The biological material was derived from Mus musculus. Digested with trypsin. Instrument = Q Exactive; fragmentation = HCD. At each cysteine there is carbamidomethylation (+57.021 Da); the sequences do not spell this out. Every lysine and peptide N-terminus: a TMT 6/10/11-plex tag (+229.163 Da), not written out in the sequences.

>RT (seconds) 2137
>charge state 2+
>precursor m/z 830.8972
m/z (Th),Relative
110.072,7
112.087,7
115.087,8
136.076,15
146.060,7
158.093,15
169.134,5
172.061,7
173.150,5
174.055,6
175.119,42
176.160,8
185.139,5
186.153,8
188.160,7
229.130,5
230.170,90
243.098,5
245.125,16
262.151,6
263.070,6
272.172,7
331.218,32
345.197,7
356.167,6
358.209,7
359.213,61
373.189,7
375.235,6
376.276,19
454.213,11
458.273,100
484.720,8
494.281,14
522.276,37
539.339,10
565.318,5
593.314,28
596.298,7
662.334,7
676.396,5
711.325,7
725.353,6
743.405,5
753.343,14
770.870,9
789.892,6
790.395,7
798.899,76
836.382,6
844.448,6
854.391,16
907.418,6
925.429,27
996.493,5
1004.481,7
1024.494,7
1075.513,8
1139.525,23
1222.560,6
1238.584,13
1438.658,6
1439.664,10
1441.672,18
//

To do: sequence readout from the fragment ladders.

The precursor is at m/z 830.8972, its charge is 2+, and its neutral mass is 1659.780 Da.

y-ion series, C-terminus onward, starting at 19.018 (water plus a proton):
y1 175.119: +156.101 = R
y2 262.151: +87.032 = S
y3 375.235: +113.084 = L/I
Gap between the last y ion and the whole peptide (MH+): 1285.55 = a stretch of undetermined residues

In the b series, reading runs from the N-terminus and begins at a proton (1.007):
b1 359.213: +358.206 = E with the terminal +229.16
b2 522.276: +163.063 = Y
b3 593.314: +71.038 = A
b4 753.343: +160.029 = C(+57.02)
b5 854.391: +101.048 = T
b6 925.429: +71.038 = A
b7 1024.494: +99.065 = V
b8 1139.525: +115.031 = D

From b 1139.525, y 375.235 and the neutral mass: 147.03 = M(+15.99)

Matched peptide: EYACTAVDM(+15.99)ISR. Calculated mass: 1659.780 Da. The steps do not tell L from I, so the letters chosen there are not shown by the ladders.

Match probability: 99%
Annotation:
112.087  immonium R-NH3
136.076  immonium Y
158.093  y1-NH3
175.119  y1
230.170  cleaved tag
245.125  y2-NH3
262.151  y2
331.218  a1
358.209  y3-NH3
359.213  b1
375.235  y3
458.273  y4-CH4SO
494.281  a2
522.276  b2
565.318  a3
593.314  b3
725.353  a4
743.405  y7-CH4SO
753.343  b4
798.899  p-CH4SO²⁺
836.382  b5-H2O
844.448  y8-CH4SO
854.391  b5
907.418  b6-H2O
925.429  b6
1004.481  y9-CH4SO
1024.494  b7
1139.525  b8
1222.560  b9-CH4SO
1238.584  y11-CH4SO